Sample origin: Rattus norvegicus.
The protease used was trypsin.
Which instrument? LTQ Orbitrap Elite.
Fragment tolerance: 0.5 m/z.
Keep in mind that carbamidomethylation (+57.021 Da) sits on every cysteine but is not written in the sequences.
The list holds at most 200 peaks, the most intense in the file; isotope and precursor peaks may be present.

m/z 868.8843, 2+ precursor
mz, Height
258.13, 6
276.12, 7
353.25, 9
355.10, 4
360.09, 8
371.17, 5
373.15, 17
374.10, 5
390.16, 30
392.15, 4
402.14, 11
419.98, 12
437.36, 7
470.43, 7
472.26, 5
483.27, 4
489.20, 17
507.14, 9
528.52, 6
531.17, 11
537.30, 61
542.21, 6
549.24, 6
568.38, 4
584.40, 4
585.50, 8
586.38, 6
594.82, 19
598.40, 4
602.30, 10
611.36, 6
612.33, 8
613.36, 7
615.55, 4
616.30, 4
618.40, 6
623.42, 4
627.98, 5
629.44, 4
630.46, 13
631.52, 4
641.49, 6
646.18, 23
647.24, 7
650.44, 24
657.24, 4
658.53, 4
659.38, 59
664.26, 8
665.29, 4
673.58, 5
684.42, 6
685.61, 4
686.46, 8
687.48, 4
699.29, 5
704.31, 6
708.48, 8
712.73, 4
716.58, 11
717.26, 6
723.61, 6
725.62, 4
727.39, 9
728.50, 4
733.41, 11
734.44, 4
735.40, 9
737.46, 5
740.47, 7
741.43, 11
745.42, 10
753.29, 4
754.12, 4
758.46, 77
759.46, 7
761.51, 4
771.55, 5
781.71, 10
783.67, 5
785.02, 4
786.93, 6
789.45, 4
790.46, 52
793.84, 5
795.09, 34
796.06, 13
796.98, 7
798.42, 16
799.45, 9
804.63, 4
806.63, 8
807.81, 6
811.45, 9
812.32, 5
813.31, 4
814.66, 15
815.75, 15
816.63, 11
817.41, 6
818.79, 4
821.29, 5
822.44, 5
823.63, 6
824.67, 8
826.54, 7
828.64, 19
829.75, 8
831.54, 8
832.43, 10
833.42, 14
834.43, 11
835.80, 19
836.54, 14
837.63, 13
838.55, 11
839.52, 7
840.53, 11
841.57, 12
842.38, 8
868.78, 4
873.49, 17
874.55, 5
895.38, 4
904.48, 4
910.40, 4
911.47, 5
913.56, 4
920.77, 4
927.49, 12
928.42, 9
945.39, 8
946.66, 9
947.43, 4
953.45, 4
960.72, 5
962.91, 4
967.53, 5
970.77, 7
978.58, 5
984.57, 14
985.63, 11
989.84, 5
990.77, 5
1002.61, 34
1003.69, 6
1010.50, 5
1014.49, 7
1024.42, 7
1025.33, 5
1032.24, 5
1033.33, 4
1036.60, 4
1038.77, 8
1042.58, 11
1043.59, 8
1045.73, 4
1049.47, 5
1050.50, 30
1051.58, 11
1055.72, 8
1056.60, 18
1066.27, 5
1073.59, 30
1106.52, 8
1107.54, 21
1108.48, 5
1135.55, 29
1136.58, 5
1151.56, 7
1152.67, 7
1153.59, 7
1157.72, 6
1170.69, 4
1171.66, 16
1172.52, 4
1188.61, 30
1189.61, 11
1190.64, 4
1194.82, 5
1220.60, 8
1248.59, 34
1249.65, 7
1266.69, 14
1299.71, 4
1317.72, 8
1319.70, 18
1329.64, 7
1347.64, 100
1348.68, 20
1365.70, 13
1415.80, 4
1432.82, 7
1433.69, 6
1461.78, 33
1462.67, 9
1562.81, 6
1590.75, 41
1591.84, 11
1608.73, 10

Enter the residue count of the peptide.
Residue count: 14.

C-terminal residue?
Lysine, symbol K.

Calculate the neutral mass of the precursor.
Applying (m/z − 1.00728) × 2 yields 1735.754 Da.

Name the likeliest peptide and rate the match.
(+27.99)-EFDEDAEDRLVNEK
Match probability: 90%
Other contenders: none

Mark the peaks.
390.16 = y3, 392.15 = a3, 402.14 = b3-18, 472.26 = y4-17, 489.20 = y4, 531.17 = b4-18, 537.30 = y9^2, 549.24 = b4, 584.40 = y5-18, 594.82 = y10^2, 602.30 = y5, 646.18 = b5-18, 647.24 = b5-18 iso1, 659.38 = y11^2, 664.26 = b5, 665.29 = b5 iso1, 717.26 = b6-18, 735.40 = b6, 740.47 = y6-18, 758.46 = y6, 759.46 = y6 iso1, 790.46 = y13^2, 873.49 = y7, 874.55 = y7 iso1, 984.57 = y8-18, 985.63 = y8-18 iso1, 1002.61 = y8, 1003.69 = y8 iso1, 1056.60 = y9-17, 1073.59 = y9, 1107.54 = a9, 1135.55 = b9, 1136.58 = b9 iso1, 1170.69 = y10-18, 1171.66 = y10-17, 1172.52 = y10-17 iso1, 1188.61 = y10, 1189.61 = y10 iso1, 1248.59 = b10, 1249.65 = b10 iso1, 1299.71 = y11-18, 1317.72 = y11, 1329.64 = b11-18, 1347.64 = b11, 1348.68 = b11 iso1, 1432.82 = y12, 1461.78 = b12, 1462.67 = b12 iso1, 1590.75 = b13, 1591.84 = b13 iso1

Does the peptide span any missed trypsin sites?
Total missed: 1 (after R9).

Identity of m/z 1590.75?
It is b13 at m/z 1590.75: the first 13 residues (EFDEDAEDRLVNE), charge 1+.

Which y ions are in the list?
y3, y4, y5, y6, y7, y8, y9, y10, y11, y12 and y13.